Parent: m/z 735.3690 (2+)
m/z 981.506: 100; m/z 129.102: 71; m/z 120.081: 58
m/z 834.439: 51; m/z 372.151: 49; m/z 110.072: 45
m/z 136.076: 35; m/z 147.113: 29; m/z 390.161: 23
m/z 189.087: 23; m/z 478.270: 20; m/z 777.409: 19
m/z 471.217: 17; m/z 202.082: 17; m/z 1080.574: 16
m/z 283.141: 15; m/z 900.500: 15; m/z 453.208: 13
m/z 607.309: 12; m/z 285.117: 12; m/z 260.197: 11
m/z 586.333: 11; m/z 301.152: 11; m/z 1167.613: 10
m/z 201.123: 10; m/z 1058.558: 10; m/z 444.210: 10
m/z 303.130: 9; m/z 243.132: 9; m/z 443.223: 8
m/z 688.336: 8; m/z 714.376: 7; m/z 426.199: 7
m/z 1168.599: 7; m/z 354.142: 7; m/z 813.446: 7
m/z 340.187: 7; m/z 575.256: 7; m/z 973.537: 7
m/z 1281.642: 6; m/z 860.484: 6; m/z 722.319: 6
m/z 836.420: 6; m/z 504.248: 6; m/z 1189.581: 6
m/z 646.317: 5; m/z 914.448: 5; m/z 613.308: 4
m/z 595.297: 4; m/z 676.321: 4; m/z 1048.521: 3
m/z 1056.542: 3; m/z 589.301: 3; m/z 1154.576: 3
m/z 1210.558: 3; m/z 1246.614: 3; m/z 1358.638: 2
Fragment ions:
147.11 y1 +K
260.20 y2 +I
478.27 y4 +SM
607.31 y5 +E
777.41 y7 +GL
834.44 y8 +G
981.51 y9 +F
1080.57 y10 +V
1167.61 y11 +S
1281.64 y12 +N
189.09 b2 +ST
303.13 b3 +N
390.16 b4 +S
129.10 y1-H2O
589.30 y5-H2O
285.12 b3-H2O
372.15 b4-H2O
471.22 b5-H2O
202.08 internal NS
243.13 internal LE
283.14 internal NSV-H2O
301.15 internal NSV
120.08 immonium F
Likeliest peptide: STNSVFGGLESMIK, confident
Modified residues: none
Molecular formula: C63H104N16O22S
Calculated monoisotopic mass: 1468.7232 Da
Mass error: +0.2 ppm
Intensity explained: 67%
Backbone bonds with an ion: 10 of 13
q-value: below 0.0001
Neutral mass: 1468.723 Da

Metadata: The sample was taken from Mus musculus. Sample conditions: material: nuclear extract; extract: GFP-trap immunoprecipitate. Peptides were generated by digestion with trypsin. MS instrument: Q Exactive HF-X | fragmentation: HCD.